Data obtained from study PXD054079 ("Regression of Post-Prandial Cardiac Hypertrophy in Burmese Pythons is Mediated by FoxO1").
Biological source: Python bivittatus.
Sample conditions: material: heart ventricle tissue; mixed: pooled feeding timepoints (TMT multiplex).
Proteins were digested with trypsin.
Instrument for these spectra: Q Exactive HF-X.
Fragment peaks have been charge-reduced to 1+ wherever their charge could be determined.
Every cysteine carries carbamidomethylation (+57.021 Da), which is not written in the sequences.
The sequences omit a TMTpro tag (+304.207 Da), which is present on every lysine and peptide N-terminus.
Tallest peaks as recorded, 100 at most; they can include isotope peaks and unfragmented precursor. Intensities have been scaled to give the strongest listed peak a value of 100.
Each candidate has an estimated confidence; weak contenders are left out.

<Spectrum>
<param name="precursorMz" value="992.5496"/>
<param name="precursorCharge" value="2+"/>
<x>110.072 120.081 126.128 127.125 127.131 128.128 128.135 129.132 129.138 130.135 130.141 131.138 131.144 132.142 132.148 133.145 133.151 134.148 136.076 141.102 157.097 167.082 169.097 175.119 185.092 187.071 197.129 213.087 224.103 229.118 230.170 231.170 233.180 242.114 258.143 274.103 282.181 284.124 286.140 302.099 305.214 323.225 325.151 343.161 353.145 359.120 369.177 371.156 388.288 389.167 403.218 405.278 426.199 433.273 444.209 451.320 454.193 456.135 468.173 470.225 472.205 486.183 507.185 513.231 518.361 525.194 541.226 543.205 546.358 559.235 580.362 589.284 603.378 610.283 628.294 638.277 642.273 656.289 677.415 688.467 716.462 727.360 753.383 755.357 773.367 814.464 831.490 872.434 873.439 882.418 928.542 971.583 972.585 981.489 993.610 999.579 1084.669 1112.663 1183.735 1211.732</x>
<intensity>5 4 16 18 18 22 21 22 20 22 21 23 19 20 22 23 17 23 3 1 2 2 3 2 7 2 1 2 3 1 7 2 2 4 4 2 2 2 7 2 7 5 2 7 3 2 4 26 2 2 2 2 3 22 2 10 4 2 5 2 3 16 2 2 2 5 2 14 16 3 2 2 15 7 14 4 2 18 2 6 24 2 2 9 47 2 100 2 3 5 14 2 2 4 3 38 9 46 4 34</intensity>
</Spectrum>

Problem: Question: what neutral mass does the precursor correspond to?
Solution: First m/z − 1.00728, then × 2: 1983.085 Da.

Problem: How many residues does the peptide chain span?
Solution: Number of residues: 17.

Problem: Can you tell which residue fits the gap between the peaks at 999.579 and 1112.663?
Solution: Spacing 113.084 -> leucine or isoleucine (L/I), residue mass 113.084.

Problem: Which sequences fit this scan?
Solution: QLGIDPALVPSGEN(deam)GIV, 0.98

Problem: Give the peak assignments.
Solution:
  126.128 reporter
  127.125 reporter
  127.131 reporter
  128.128 reporter
  128.135 reporter
  129.132 reporter
  129.138 reporter
  130.135 reporter
  130.141 reporter
  131.138 reporter
  131.144 reporter
  132.142 reporter
  132.148 reporter
  133.145 reporter
  133.151 reporter
  134.148 reporter
  141.102 int PA-CO
  157.097 int PS-CO
  167.082 int PS-H2O
  169.097 int PA
  185.092 int PS
  187.071 int GE
  197.129 int VP
  213.087 int DP
  224.103 int PSG-H2O
  229.118 int ID
  231.170 y_2
  242.114 int PSG
  274.103 int SGE
  282.181 int PAL
  284.124 int DPA
  286.140 int GID
  302.099 int GEN(deam)
  305.214 whole tag
  359.120 int GEN(deam)G
  371.156 int PSGE
  403.218 y_4
  405.278 a_1
  433.273 b_1
  486.183 int PSGEN(deam)
  518.361 a_2
  543.205 int PSGEN(deam)G
  546.358 b_2
  589.284 y_6
  603.378 b_3
  688.467 a_4
  716.462 b_4
  755.357 y_8-H2O
  773.367 y_8
  814.464 b_5-NH3
  831.490 b_5
  872.434 y_9
  928.542 b_6
  971.583 a_7
  972.585 a_7 iso1
  999.579 b_7
  1084.669 a_8
  1112.663 b_8
  1183.735 a_9
  1211.732 b_9

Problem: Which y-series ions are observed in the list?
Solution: y2, y4, y6, y8 and y9.

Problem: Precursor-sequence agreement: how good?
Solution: Theoretical m/z = 992.5497, thus error = -0.1 ppm.

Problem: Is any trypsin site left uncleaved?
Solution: It has none.

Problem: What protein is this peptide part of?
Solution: Methylthioribulose-1-phosphate dehydratase (APIP, A0A9F2KWJ5), residues 340 to 356.